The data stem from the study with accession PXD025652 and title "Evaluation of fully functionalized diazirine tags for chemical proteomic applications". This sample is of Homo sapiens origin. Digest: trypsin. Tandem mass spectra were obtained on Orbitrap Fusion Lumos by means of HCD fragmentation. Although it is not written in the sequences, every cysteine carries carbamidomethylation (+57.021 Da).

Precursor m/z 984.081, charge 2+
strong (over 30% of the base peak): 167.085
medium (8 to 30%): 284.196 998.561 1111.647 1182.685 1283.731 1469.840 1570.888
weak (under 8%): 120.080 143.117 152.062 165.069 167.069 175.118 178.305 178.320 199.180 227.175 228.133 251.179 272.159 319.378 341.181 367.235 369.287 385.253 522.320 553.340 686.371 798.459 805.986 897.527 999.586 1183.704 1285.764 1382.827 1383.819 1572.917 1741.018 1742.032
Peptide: ILGITSVTAITVLYFLSR (high, 99%)
Mods: none
Chemical formula: C93H155N21O25
Calculated monoisotopic mass: 1966.1503 Da
Bond coverage: 12 of 17
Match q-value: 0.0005
Taxon: Homo sapiens
Order not shown by the fragments: L13-S17
Marked peaks:
ion	m/z
imm(F)	120.080
y1	175.118
a2	199.180
b2	227.175
internal GIT	272.159
b3	284.196
y6	798.459
y7	897.527
y8	998.561
y9	1111.647
y10	1182.685
y11	1283.731
y12	1382.827
y12 isotope	1383.819
y13	1469.840
y14	1570.888
y16	1741.018
y16 isotope	1742.032